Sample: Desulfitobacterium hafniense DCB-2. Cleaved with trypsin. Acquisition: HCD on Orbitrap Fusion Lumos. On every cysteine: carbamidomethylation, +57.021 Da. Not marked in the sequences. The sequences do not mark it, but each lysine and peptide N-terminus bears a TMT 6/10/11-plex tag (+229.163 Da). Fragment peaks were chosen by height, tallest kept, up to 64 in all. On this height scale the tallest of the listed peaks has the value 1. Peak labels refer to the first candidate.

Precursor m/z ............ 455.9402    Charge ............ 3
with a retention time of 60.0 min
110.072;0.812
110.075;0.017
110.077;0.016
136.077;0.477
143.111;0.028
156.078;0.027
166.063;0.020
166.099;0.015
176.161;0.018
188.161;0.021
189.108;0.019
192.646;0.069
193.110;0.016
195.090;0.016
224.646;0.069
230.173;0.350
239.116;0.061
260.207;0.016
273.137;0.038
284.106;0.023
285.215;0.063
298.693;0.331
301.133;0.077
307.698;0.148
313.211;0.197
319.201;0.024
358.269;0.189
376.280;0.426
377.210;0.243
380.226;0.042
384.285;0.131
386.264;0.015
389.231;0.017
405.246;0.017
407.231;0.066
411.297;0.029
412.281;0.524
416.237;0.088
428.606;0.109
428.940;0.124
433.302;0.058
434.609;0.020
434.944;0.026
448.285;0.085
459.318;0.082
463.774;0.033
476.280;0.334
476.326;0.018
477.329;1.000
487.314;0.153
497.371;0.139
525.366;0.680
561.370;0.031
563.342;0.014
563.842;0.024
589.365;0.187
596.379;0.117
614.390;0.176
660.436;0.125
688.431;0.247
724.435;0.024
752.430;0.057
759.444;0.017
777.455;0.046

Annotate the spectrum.
110.07 [immonium H] | 136.08 [immonium Y] | 230.17 [tag ion] | 239.12 [internal HT] | 273.14 [internal YH-CO] | 298.69 [y_3-H2O^2+] | 301.13 [internal YH] | 307.70 [y_3^2+] | 358.27 [y_1-H2O] | 376.28 [y_1] | 377.21 [b_1] | 380.23 [y_4-H2O^2+] | 389.23 [y_4^2+] | 412.28 [b_2-CH4SO] | 434.61 [prec-CH4SO^3+] | 434.94 [prec-CH4SO^3+ isotope] | 448.29 [a_2] | 459.32 [y_2-H2O] | 476.28 [b_2] | 477.33 [y_2] | 525.37 [b_3-CH4SO] | 561.37 [a_3] | 589.37 [b_3] | 596.38 [y_3-H2O] | 614.39 [y_3] | 688.43 [b_4-CH4SO] | 724.44 [a_4] | 752.43 [b_4] | 759.44 [y_4-H2O] | 777.46 [y_4]

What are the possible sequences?
M[Oxidation]VLYHTK
Confidence: confident
Other possibilities: none close

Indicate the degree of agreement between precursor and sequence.
By calculation the m/z is 455.9370, which means an error of +7.0 ppm.